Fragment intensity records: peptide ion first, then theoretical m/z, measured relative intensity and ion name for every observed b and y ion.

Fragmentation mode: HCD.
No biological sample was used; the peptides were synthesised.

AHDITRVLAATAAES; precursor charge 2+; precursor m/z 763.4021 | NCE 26
* mz=209.103 int=307 b2
* mz=235.092 int=119 y2
* mz=478.214 int=105 y5
* mz=489.280 int=118 b9++
* mz=524.799 int=265 b10++
* mz=575.322 int=613 b11++
* mz=601.841 int=999 y12++
* mz=610.841 int=606 b12++
* mz=646.359 int=886 b13++
* mz=710.881 int=906 b14++
* mz=906.516 int=263 b8
* mz=977.553 int=180 b9
* mz=1048.590 int=240 b10
* mz=1149.637 int=179 b11
* mz=1220.675 int=160 b12
* mz=1291.712 int=180 b13
* mz=1317.701 int=156 y13

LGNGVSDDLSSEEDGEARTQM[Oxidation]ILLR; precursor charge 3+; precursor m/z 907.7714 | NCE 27
* mz=171.113 int=79 b2
* mz=175.119 int=81 y1
* mz=285.156 int=159 b3
* mz=342.177 int=243 b4
* mz=395.236 int=42 y6++
* mz=441.246 int=147 b5
* mz=528.278 int=29 b6
* mz=559.329 int=76 y9++
* mz=643.305 int=34 b7
* mz=652.361 int=267 y11++
* mz=709.875 int=62 y12++
* mz=758.332 int=51 b8
* mz=774.396 int=92 y13++
* mz=838.917 int=58 y14++
* mz=871.416 int=33 b9
* mz=882.433 int=161 y15++
* mz=925.949 int=371 y16++
* mz=958.448 int=49 b10
* mz=982.491 int=179 y17++
* mz=1040.005 int=167 y18++
* mz=1097.518 int=224 y19++
* mz=1141.034 int=999 y20++
* mz=1190.568 int=95 y21++
* mz=1219.079 int=107 y22++

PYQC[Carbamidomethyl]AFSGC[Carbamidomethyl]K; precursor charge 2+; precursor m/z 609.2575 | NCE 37
* mz=147.113 int=999 y1
* mz=261.123 int=605 b2
* mz=307.143 int=377 y2
* mz=364.165 int=455 y3
* mz=389.182 int=313 b3
* mz=451.197 int=742 y4
* mz=598.265 int=310 y5
* mz=669.302 int=400 y6
* mz=829.333 int=644 y7
* mz=1120.455 int=442 y9

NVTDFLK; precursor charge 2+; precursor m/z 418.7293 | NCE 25
* mz=147.113 int=151 y1
* mz=214.119 int=182 b2
* mz=260.197 int=116 y2
* mz=312.174 int=12 y5++
* mz=315.166 int=8 b3
* mz=361.708 int=33 y6++
* mz=407.265 int=108 y3
* mz=522.292 int=104 y4
* mz=623.340 int=999 y5
* mz=722.408 int=73 y6

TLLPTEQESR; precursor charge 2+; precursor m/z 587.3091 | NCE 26
* mz=175.119 int=6 y1
* mz=215.139 int=636 b2
* mz=262.151 int=16 y2
* mz=328.223 int=139 b3
* mz=375.175 int=4 y6++
* mz=391.194 int=7 y3
* mz=423.701 int=633 y7++
* mz=480.243 int=379 y8++
* mz=519.252 int=24 y4
* mz=536.785 int=3 y9++
* mz=648.295 int=25 y5
* mz=749.342 int=50 y6
* mz=846.395 int=999 y7
* mz=959.479 int=182 y8

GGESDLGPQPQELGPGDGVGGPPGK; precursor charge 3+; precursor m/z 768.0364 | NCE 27
* mz=115.050 int=45 b2
* mz=147.113 int=74 y1
* mz=244.093 int=58 b3
* mz=398.240 int=245 y4
* mz=446.152 int=172 b5
* mz=469.241 int=886 y11++
* mz=497.751 int=408 y12++
* mz=512.283 int=309 y6
* mz=559.236 int=268 b6
* mz=616.257 int=86 b7
* mz=668.373 int=290 y8
* mz=731.370 int=999 y16++
* mz=783.400 int=85 y9
* mz=840.421 int=109 y10
* mz=841.369 int=470 b9
* mz=843.926 int=236 y18++
* mz=872.437 int=497 y19++
* mz=928.979 int=83 y20++
* mz=937.474 int=747 y11
* mz=994.495 int=877 y12
* mz=1066.480 int=90 b11
* mz=1107.579 int=126 y13
* mz=1195.523 int=218 b12
* mz=1236.622 int=106 y14
* mz=1365.628 int=92 b14
* mz=1461.733 int=70 y16

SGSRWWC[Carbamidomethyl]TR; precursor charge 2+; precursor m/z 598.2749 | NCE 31
* mz=145.061 int=78 b2
* mz=175.119 int=577 y1
* mz=276.167 int=185 y2
* mz=388.194 int=378 b4
* mz=436.197 int=374 y3
* mz=574.273 int=291 b5
* mz=622.277 int=644 y4
* mz=760.353 int=347 b6
* mz=808.356 int=999 y5
* mz=920.383 int=259 b7
* mz=1021.431 int=177 b8

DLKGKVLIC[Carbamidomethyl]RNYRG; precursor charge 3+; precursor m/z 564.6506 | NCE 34
* mz=229.118 int=32 b2
* mz=395.204 int=9 y3
* mz=414.235 int=17 b4
* mz=469.735 int=19 y7++
* mz=509.247 int=15 y4
* mz=575.811 int=145 y9++
* mz=639.859 int=102 y10++
* mz=668.369 int=999 y11++
* mz=732.417 int=321 y12++

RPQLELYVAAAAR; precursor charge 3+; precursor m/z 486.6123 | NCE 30
* mz=175.119 int=132 y1
* mz=230.137 int=19 y5++
* mz=246.156 int=33 y2
* mz=248.156 int=10 b4++
* mz=254.161 int=29 b2
* mz=279.672 int=20 y6++
* mz=312.677 int=22 b5++
* mz=317.193 int=158 y3
* mz=369.219 int=60 b6++
* mz=382.220 int=32 b3
* mz=388.230 int=454 y4
* mz=450.751 int=53 b7++
* mz=459.267 int=999 y5
* mz=495.304 int=51 b4
* mz=500.285 int=48 b8++
* mz=535.803 int=15 b9++
* mz=558.336 int=389 y6
* mz=571.322 int=14 b10++
* mz=624.346 int=300 b5
* mz=642.359 int=13 b12++
* mz=721.399 int=123 y7
* mz=737.430 int=573 b6
* mz=834.483 int=28 y8
* mz=900.494 int=551 b7
* mz=999.562 int=67 b8
* mz=1070.599 int=11 b9

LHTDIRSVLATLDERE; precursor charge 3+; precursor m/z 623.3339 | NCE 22
* mz=148.060 int=63 y1
* mz=251.150 int=533 b2
* mz=304.162 int=18 y2
* mz=331.161 int=13 y5++
* mz=352.198 int=51 b3
* mz=368.709 int=15 b6++
* mz=381.685 int=27 y6++
* mz=417.204 int=24 y7++
* mz=433.204 int=328 y3
* mz=461.759 int=130 b8++
* mz=467.225 int=190 b4
* mz=473.746 int=17 y8++
* mz=518.301 int=192 b9++
* mz=548.231 int=93 y4
* mz=553.819 int=211 b10++
* mz=580.309 int=32 b5
* mz=604.343 int=159 b11++
* mz=644.846 int=22 y11++
* mz=660.885 int=48 b12++
* mz=701.388 int=527 y12++
* mz=718.399 int=302 b13++
* mz=758.902 int=95 y13++
* mz=762.363 int=91 y6
* mz=782.920 int=11 b14++
* mz=809.426 int=999 y14++
* mz=833.400 int=80 y7
* mz=877.955 int=21 y15++
* mz=922.510 int=20 b8
* mz=946.484 int=42 y8
* mz=1035.595 int=23 b9

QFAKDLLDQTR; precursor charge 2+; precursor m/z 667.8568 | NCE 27
* mz=175.119 int=112 y1
* mz=276.134 int=331 b2
* mz=276.167 int=68 y2
* mz=347.171 int=256 b3
* mz=404.225 int=611 y3
* mz=475.266 int=28 b4
* mz=494.775 int=252 y8++
* mz=519.252 int=354 y4
* mz=530.293 int=353 y9++
* mz=590.293 int=53 b5
* mz=603.828 int=252 y10++
* mz=632.336 int=415 y5
* mz=703.377 int=66 b6
* mz=745.420 int=560 y6
* mz=816.461 int=40 b7
* mz=860.447 int=999 y7
* mz=931.488 int=107 b8
* mz=988.542 int=417 y8
* mz=1059.579 int=633 y9
* mz=1160.595 int=14 b10
* mz=1206.648 int=26 y10